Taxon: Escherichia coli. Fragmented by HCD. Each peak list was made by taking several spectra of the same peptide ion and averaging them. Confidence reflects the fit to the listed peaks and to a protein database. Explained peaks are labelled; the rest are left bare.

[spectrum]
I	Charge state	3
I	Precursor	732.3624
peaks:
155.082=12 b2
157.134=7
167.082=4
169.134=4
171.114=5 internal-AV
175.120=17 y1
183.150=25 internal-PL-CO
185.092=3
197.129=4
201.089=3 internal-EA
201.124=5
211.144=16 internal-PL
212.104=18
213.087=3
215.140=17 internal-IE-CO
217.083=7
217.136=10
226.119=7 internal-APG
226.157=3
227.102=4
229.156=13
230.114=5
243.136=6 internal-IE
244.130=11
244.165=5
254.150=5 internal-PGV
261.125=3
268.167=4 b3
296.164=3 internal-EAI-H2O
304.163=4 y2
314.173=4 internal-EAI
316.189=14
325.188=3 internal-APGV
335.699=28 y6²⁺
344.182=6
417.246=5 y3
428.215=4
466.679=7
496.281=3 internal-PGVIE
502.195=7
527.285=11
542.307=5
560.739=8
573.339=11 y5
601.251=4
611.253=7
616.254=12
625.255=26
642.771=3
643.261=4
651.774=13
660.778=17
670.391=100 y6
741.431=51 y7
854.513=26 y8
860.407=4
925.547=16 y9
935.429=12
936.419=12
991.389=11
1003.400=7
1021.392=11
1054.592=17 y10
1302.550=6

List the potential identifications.
- GPLDHDGF[Nitro]SAVEAIAPGVIER [99%]

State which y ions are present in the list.
y1, y2, y3, y5, y6, y7, y8, y9 and y10.

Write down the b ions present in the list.
b2 and b3.

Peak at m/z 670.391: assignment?
The m/z 670.391 peak is y6, meaning the last 6 residues (PGVIER), charge 1+.

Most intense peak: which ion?
mz=670.391; ion=y6; description=the last 6 residues (PGVIER), charge 1+